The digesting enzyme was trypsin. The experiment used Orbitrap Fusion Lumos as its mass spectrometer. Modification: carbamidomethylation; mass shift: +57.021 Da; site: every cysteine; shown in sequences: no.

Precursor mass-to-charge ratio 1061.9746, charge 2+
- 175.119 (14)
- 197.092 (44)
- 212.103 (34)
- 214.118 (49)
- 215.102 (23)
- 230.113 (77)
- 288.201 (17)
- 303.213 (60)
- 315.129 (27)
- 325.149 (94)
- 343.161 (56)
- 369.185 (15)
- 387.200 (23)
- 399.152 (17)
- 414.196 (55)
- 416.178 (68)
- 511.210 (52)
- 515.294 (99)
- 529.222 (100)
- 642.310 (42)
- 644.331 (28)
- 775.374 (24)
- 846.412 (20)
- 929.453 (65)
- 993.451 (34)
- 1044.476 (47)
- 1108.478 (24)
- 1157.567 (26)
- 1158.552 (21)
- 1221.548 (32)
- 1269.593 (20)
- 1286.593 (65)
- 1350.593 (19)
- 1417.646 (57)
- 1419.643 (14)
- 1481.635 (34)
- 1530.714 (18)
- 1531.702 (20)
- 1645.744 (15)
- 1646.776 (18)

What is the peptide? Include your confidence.
(ac)-ATQADLMELDM(ox)AMEPDRK [almost certain]

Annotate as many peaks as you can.
b5 529.22 | y4 515.29 | b3-18 325.15 | internal TQ 230.11 | internal TQAD 416.18 | y8-64 929.45 | y11-64 1286.59 | y2 303.21 | y12-64 1417.65 | b3 343.16 | b4 414.20 | b5-18 511.21 | y9-64 1044.48 | b2-18 197.09 | b6 642.31 | internal TQ-18 212.10 | y12 1481.64 | y8 993.45 | y10 1221.55 | y5 644.33 | internal QAD 315.13 | y6 775.37 | y9 1108.48 | b2 215.10 | y7 846.41 | y11 1350.59 | y13-64 1530.71 | y14-64 1645.74 | internal PDR 369.19

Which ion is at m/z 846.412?
Peak at m/z 846.412, assigned y7: the last 7 residues (AMEPDRK), charge 1+.

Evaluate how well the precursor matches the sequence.
That is an error of -1.6 ppm, since the calculated m/z is 1061.9763.

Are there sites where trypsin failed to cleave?
The enzyme failed to cut after R17, giving a count of 1.